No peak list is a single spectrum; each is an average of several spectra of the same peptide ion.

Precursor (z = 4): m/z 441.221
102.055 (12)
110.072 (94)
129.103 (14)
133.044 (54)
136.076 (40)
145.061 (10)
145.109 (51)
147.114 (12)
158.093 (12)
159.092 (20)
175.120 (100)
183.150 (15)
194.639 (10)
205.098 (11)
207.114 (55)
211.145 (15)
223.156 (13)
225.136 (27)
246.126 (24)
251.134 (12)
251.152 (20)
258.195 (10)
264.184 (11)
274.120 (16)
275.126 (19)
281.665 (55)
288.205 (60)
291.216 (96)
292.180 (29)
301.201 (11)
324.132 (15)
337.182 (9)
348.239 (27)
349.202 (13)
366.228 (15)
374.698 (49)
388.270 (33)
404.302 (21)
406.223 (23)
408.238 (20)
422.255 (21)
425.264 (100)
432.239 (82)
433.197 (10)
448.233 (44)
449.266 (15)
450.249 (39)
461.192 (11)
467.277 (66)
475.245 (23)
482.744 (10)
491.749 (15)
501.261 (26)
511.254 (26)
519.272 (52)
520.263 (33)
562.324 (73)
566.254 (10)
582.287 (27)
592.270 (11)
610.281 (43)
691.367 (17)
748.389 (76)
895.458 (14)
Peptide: [+144.1021]-FGTC[+57.0215]IGSFGEHHLR, probability 99%
Chemical formula: C75[13C]3H116N23[15N]O21S | Calculated monoisotopic mass: 1760.8539 Da | Backbone bonds with an ion: 13 of 13 | Residues whose order the peaks leave open: none
Peak assignments:
102.055 (12) imm. E
110.072 (94) imm. H
129.103 (14) ?
133.044 (54) imm. C(cam)
136.076 (40) ?
145.061 (10) int(GS)
145.109 (51) tag ion
147.114 (12) ?
158.093 (12) y1-NH3
159.092 (20) ?
175.120 (100) y1
183.150 (15) ?
194.639 (10) ?
205.098 (11) int(FG)
207.114 (55) ?
211.145 (15) ?
223.156 (13) int(HL-CO)
225.136 (27) ?
246.126 (24) int(C[+57.0215]I-CO)
251.134 (12) ?
251.152 (20) int(HL)
258.195 (10) ?
264.184 (11) a1
274.120 (16) int(C[+57.0215]I)
275.126 (19) int(HH)
281.665 (55) y4 2+
288.205 (60) y2
291.216 (96) ?
292.180 (29) b1
301.201 (11) ?
324.132 (15) int(GEH)
337.182 (9) y5-H2O 2+
348.239 (27) ?
349.202 (13) b2
366.228 (15) ?
374.698 (49) y6 2+
388.270 (33) ?
404.302 (21) ?
406.223 (23) ?
408.238 (20) y3-NH3
422.255 (21) a3
425.264 (100) y3
432.239 (82) b3-H2O
433.197 (10) ?
448.233 (44) y7 2+
449.266 (15) ?
450.249 (39) b3
461.192 (11) int(GEHH)
467.277 (66) ?
475.245 (23) ?
482.744 (10) y8-H2O 2+
491.749 (15) y8 2+
501.261 (26) ?
511.254 (26) y9-H2O 2+
519.272 (52) ?
520.263 (33) y9 2+
562.324 (73) y4
566.254 (10) ?
582.287 (27) a4
592.270 (11) b4-H2O
610.281 (43) b4
691.367 (17) y5
748.389 (76) y6
895.458 (14) y7

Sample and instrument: In terms of species, the sample is from Plasmodium falciparum. The method of fragmentation was HCD.